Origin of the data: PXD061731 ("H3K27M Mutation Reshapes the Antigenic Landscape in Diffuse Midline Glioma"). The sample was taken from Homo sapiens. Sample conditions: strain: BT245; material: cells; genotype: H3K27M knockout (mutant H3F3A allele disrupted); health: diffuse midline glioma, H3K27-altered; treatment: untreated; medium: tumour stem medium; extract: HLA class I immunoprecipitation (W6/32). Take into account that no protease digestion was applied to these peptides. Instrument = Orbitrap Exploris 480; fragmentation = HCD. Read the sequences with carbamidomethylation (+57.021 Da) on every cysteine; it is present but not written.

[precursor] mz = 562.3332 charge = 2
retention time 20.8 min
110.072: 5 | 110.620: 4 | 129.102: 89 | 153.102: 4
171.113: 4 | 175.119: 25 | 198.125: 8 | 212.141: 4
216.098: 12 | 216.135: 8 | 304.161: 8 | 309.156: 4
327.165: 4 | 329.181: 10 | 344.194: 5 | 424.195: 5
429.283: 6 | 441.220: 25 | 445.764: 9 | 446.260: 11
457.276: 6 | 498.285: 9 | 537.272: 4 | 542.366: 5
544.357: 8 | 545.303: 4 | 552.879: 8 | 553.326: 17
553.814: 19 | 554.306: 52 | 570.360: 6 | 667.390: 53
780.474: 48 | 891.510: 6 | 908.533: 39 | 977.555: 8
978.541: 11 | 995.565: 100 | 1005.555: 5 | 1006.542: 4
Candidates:
#1 KSQLIIHER - 99%
Chemical formula: C49H86N16O14; Monoisotopic mass: 1122.6509 Da; Precursor error: +0.8 ppm; Explained intensity: 76%; Backbone bonds with an ion: 8 of 8; Organism: Homo sapiens
Peak labels: H immonium (110.072), y1 (175.119), b2-H2O (198.125), internal SQ (216.098), b2 (216.135), y2 (304.161), b3-NH3 (327.165), internal SQL (329.181), b3 (344.194), y3-NH3 (424.195), a4 (429.283), y3 (441.220), y7-H2O²⁺ (445.764), y7-NH3²⁺ (446.260), b4 (457.276), y8²⁺ (498.285), a5 (542.366), p-H2O²⁺ (553.326), y4 (554.306), b5 (570.360), y5 (667.390), y6 (780.474), y7-NH3 (891.510), y7 (908.533), y8-H2O (977.555), y8-NH3 (978.541), y8 (995.565)